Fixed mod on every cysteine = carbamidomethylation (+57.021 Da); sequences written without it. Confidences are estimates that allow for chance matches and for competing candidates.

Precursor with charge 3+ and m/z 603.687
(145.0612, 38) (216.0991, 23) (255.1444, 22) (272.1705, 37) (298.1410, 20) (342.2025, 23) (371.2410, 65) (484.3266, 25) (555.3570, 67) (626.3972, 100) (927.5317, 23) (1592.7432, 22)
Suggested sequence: SGAIDLIVIDSVAALVPR - 0.90
Modifications: none | Chemical formula: C81H141N21O25 | Calculated mass: 1808.0407 Da | Matched intensity: 91% | Backbone bonds with an ion: 8 of 17 | Protein: Recombinase RecA (recA, A0ACD4B200) | Residues: 136-153 | Order not fixed by the main ion series: S1-G2, I4-I9, D10-V12, P17-R18
Fragment ions: b2 at 145.0612, b3 at 216.0991, y2-NH3 at 255.1444, y2 at 272.1705, internal-IDL at 342.2025, y3 at 371.2410, y4 at 484.3266, y5 at 555.3570, y6 at 626.3972, y9 at 927.5317

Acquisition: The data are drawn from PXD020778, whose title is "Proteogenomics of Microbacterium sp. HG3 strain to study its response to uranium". The sample analysed here came from Microbacterium sp. Sample conditions: strain: HG3. Proteins were cut into peptides with trypsin. The instrument in this experiment was Q Exactive HF.